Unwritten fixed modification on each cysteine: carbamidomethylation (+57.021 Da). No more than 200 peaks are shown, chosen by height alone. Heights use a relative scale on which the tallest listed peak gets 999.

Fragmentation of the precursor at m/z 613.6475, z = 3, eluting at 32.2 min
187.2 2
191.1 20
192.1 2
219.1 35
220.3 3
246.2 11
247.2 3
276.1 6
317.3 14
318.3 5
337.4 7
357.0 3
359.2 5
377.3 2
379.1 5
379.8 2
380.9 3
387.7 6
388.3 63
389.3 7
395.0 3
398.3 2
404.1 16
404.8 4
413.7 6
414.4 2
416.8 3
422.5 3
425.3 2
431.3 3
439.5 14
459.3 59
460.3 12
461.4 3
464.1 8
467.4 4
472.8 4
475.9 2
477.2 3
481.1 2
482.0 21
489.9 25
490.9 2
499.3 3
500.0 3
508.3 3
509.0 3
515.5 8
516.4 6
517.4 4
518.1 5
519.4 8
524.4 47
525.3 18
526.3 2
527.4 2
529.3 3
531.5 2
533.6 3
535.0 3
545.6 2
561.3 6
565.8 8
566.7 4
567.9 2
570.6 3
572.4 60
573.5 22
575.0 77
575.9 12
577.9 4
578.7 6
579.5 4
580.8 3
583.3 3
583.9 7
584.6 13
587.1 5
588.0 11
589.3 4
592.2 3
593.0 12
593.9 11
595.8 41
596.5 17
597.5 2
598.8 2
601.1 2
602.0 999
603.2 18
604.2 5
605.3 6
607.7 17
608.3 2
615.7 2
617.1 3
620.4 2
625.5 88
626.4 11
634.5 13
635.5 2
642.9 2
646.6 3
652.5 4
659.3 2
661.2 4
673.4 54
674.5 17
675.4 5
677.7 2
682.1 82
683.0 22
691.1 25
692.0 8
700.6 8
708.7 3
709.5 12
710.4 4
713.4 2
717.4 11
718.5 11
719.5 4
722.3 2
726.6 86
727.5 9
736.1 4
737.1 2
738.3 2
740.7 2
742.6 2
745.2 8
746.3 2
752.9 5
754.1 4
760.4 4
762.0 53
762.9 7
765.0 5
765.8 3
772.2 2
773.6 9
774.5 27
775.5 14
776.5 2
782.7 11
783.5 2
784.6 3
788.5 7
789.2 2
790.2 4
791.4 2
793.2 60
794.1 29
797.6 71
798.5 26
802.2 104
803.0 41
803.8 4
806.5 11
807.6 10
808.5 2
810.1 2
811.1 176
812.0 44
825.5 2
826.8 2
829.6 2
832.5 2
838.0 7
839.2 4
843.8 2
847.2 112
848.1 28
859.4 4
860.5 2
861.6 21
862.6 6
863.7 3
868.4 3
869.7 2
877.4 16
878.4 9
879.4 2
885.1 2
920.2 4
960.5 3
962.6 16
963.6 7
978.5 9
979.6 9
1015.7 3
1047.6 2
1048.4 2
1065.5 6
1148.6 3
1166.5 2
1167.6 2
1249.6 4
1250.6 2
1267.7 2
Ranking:
1) AFGGADTWATSTTIAAAVK - very high, 99%
PTMs: none
Elemental formula: C82H127N21O27
Intensity explained: 39%
Cleavages seen: 11 of 18
Assignments: 219.1 [b2], 388.3 [y4], 389.3 [y4 13C], 459.3 [y5], 460.3 [y5 13C], 482.0 [y10++], 489.9 [b10++], 524.4 [b11-H2O++], 572.4 [y6], 573.5 [y6 13C], 575.0 [b12-H2O++], 625.5 [b13-H2O++], 673.4 [y7], 674.5 [y7 13C], 682.1 [b14-H2O++], 691.1 [b14++], 726.6 [b15++], 762.0 [b16++], 774.5 [y8], 775.5 [y8 13C], 797.6 [b17++], 802.2 [y17-H2O++], 811.1 [y17++], 847.2 [b18++], 861.6 [y9], 862.6 [y9 13C]

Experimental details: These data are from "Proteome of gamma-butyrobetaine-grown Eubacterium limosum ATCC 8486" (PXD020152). Sample species: Eubacterium limosum. Conditions of this sample: strain: ATCC 8486; genome: CP019962.1; material: cells; treatment: gamma-butyrobetaine as growth substrate; dose: 50 mM; medium: defined anaerobic low salt medium. Digested with trypsin. Tandem mass spectra were obtained on Orbitrap Fusion. The fragment scans are low resolution (about ±0.5 m/z).